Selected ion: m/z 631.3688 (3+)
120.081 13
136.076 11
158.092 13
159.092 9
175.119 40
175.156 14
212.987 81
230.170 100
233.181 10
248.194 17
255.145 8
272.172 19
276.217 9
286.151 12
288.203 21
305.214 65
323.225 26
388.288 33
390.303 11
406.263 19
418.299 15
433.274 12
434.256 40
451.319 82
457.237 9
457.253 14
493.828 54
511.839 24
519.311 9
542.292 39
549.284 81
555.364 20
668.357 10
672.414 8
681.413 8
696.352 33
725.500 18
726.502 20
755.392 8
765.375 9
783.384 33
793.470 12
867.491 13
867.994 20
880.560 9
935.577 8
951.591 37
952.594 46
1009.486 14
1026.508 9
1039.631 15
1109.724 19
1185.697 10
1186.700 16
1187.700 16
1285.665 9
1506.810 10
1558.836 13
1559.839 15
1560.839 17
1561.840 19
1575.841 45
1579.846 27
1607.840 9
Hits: {"(+304.21)-EDFSPEK(+304.21)K(+304.21)": "confident"}
PTMs: a TMTpro tag on the N-terminus, a TMTpro tag on K7 and a TMTpro tag on K8
Elemental formula: C67[13C]21H141N13[15N]6O25
Calculated monoisotopic mass: 1891.0873 Da
Error: -1.4 ppm
Intensity explained: 31%
Bonds covered: 6 of 7
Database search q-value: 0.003
Protein's organism: Rattus norvegicus
Observed mass: 1891.085 Da
Stretches of unproven order: P5-E6
What each peak is: y1 451.319; y4 1109.724; y4++ 555.364; y6++ 672.414; b1 434.256; b2 549.284; b3 696.352; b4 783.384; b6 1009.486; b4-H2O 765.375; a1 406.263; a3 668.357; a4 755.392; imm F 120.081; cleaved tag 305.214

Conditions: The analysed material came from Rattus norvegicus. Conditions of this sample: material: whole brain. Enzymatic digestion was performed using trypsin. Instrument used: Orbitrap Fusion. Fragmentation used: HCD.